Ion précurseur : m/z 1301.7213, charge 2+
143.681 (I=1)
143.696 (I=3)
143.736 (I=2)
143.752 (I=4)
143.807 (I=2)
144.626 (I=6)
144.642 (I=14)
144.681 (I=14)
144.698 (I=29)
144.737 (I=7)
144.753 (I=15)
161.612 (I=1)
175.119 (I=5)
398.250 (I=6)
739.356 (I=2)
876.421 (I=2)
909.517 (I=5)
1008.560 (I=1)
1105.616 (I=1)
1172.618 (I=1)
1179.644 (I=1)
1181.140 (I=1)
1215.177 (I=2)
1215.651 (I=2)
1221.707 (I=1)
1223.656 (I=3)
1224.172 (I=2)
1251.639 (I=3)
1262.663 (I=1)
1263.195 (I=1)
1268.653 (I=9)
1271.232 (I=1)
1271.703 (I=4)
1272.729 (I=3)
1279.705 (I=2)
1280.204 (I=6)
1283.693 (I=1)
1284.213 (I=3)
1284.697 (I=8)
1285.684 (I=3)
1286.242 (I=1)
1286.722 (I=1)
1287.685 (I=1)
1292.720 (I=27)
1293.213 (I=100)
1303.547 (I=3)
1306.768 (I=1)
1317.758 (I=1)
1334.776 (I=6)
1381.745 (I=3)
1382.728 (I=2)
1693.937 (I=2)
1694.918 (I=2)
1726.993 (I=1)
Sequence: QLRPLTAEVNVLPPVVHGSAMFAR (0.90)
Modified residues: none
Monoisotopic mass: 2601.4213 Da
Bond coverage: 9 of 23
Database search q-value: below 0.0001
From protein: Polyribonucleotide nucleotidyltransferase (pnp, B2UNA9)
Species: Akkermansia muciniphila
Precursor neutral mass: 2601.428 Da
Order not shown by the fragments: Q1-L2, P4-E8, V9-V11, P13-V16, G18-M21, F22-A23
Explained peaks:
143.681 (I=1) "?"
143.696 (I=3) "?"
143.736 (I=2) "?"
143.752 (I=4) "?"
143.807 (I=2) "?"
144.626 (I=6) "?"
144.642 (I=14) "?"
144.681 (I=14) "?"
144.698 (I=29) "?"
144.737 (I=7) "?"
144.753 (I=15) "?"
161.612 (I=1) "?"
175.119 (I=5) "y1"
398.250 (I=6) "b3"
739.356 (I=2) "y7"
876.421 (I=2) "y8"
909.517 (I=5) "b8"
1008.560 (I=1) "?"
1105.616 (I=1) "b21++"
1172.618 (I=1) "y22-NH3++"
1179.644 (I=1) "?"
1181.140 (I=1) "y22++"
1215.177 (I=2) "?"
1215.651 (I=2) "?"
1221.707 (I=1) "b11"
1223.656 (I=3) "?"
1224.172 (I=2) "?"
1251.639 (I=3) "y12-NH3"
1262.663 (I=1) "?"
1263.195 (I=1) "?"
1268.653 (I=9) "y12"
1271.232 (I=1) "?"
1271.703 (I=4) "?"
1272.729 (I=3) "?"
1279.705 (I=2) "?"
1280.204 (I=6) "?"
1283.693 (I=1) "?"
1284.213 (I=3) "?"
1284.697 (I=8) "?"
1285.684 (I=3) "?"
1286.242 (I=1) "?"
1286.722 (I=1) "?"
1287.685 (I=1) "?"
1292.720 (I=27) "precursor-H2O++"
1293.213 (I=100) "precursor-NH3++"
1303.547 (I=3) "?"
1306.768 (I=1) "?"
1317.758 (I=1) "b12-NH3"
1334.776 (I=6) "b12"
1381.745 (I=3) "y13"
1382.728 (I=2) "?"
1693.937 (I=2) "y16"
1694.918 (I=2) "?"
1726.993 (I=1) "b16"

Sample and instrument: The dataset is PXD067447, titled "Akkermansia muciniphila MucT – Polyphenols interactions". The origin of the sample is Akkermansia muciniphila ATCC BAA-835. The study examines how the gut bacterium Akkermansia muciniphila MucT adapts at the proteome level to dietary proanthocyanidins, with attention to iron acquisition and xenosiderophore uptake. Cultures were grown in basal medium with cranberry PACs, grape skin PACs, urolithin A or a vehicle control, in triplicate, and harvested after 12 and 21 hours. Experimental condition: strain: MucT (ATCC BAA-835); material: cells; medium: basal medium; treatment: vehicle control; time: 12 h. The proteins had been digested by trypsin. The mass spectrometer used was Orbitrap Exploris 480, with HCD as the fragmentation method.